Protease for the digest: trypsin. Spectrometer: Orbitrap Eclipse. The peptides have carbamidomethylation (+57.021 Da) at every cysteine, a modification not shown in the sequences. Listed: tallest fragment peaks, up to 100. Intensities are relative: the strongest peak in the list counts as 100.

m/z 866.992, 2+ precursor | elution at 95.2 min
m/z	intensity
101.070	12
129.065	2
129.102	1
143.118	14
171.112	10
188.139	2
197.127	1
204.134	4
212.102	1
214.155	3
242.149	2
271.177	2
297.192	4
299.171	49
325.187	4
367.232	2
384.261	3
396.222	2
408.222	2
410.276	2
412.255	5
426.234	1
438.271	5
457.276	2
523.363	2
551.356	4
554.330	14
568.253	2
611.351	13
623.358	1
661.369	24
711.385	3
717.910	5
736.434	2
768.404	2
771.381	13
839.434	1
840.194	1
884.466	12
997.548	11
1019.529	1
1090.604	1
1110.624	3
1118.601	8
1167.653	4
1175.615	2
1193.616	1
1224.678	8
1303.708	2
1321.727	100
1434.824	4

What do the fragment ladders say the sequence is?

Precursor at m/z 866.992 and 2+, hence neutral mass 1731.969 Da.

Reading from the C-terminal end, the y series starts at water plus a proton (19.018):
y2 204.134: +185.116 = a mass that would fit G + K
y 457.276: +253.142 = a mass that would fit P + R
y 554.330: +97.054 = P
y 611.351: +57.021 = G
y 771.381: +160.030 = C(+57.02)
y 884.466: +113.085 = L/I
y 997.548: +113.082 = L/I
y 1110.624: +113.076 = L/I
y 1167.653: +57.029 = G
y 1224.678: +57.025 = G
y 1321.727: +97.049 = P
y 1434.824: +113.097 = L/I
How far from the last y ion to MH+? 298.15 = residues not identified by this step

b series | from N-terminus | start H+ (1.007):
b2 171.112: +170.105 = a mass that would fit A + V, or G + L/I
b3 299.171: +128.059 = Q
b4 412.255: +113.084 = L/I
b 736.434: +324.179 = residues not identified by this step

From these steps alone: (170.105 Da)QLPGGLLLCGP(253.142 Da)(185.116 Da). Any L could be I.

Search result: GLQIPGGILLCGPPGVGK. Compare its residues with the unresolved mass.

170.105 Da is GL, whose residues add up to 170.106.
253.142 Da is PGV, whose residues add up to 253.143.
185.116 Da is GK, whose residues add up to 185.116.
The peptide's calculated mass is 1731.971 Da.

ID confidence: 0.99
Marked peaks: 204.134 is y2; 457.276 is y5; 554.330 is y6; 611.351 is y7; 771.381 is y8; 884.466 is y9; 997.548 is y10; 1110.624 is y11; 1167.653 is y12; 1224.678 is y13; 1321.727 is y14; 661.369 is y14++; 1434.824 is y15; 717.910 is y15++; 171.112 is b2; 299.171 is b3; 412.255 is b4; 736.434 is b8; 129.102 is y1-H2O; 143.118 is a2; 271.177 is a3; 384.261 is a4; 212.102 is int. PGG; 214.155 is int. LQ-CO; 242.149 is int. LQ; 325.187 is int. IPGG; 396.222 is int. QIPG; 408.222 is int. PPGVG; 438.271 is int. PGGIL; 551.356 is int. PGGILL; 101.070 is immonium Q